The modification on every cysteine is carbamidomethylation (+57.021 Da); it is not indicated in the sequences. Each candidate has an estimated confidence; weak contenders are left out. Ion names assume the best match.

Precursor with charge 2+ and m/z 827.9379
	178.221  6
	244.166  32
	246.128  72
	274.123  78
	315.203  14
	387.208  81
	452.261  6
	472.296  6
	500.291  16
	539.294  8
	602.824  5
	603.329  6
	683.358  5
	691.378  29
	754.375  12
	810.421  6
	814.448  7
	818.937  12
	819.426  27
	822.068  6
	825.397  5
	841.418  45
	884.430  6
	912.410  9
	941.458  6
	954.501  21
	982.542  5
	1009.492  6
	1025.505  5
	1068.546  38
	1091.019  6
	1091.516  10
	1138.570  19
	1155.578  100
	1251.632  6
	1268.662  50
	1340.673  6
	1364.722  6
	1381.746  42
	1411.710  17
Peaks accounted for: y2 at 244.166, a2 at 246.128, b2 at 274.123, y3 at 315.203, b3 at 387.208, y4 at 452.261, a4 at 472.296, b4 at 500.291, y5 at 539.294, b6-H2O at 683.358, y13++ at 691.378, b7 at 814.448, precursor-NH3++ at 819.426, y8 at 841.418, y9 at 954.501, y10 at 1068.546, y11 at 1155.578, y12-NH3 at 1251.632, y12 at 1268.662, b12 at 1340.673, y13-NH3 at 1364.722, y13 at 1381.746, b13 at 1411.710
Proposed sequence: CILLSNLSNTSHAPK [0.99]
PTMs: only the fixed ones
Theoretical neutral mass: 1653.8508 Da
Matched intensity: 84%
Bond coverage: 10 of 14
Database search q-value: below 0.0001
Protein match: Fatty acid synthase (Fasn, P19096)
Position in protein: 1464-1478
Measured neutral mass: 1653.861 Da

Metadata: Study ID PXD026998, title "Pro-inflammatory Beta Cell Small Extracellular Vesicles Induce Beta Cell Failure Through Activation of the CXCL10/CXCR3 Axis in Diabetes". Material from Mus musculus was analysed. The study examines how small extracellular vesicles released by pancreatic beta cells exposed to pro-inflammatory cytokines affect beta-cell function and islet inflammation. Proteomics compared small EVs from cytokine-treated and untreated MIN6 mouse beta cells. The sample: strain: MIN6; material: small extracellular vesicles from beta cells; treatment: pro-inflammatory cytokines. enzyme=trypsin. The spectra come from Orbitrap Fusion Lumos, and fragmentation was by HCD.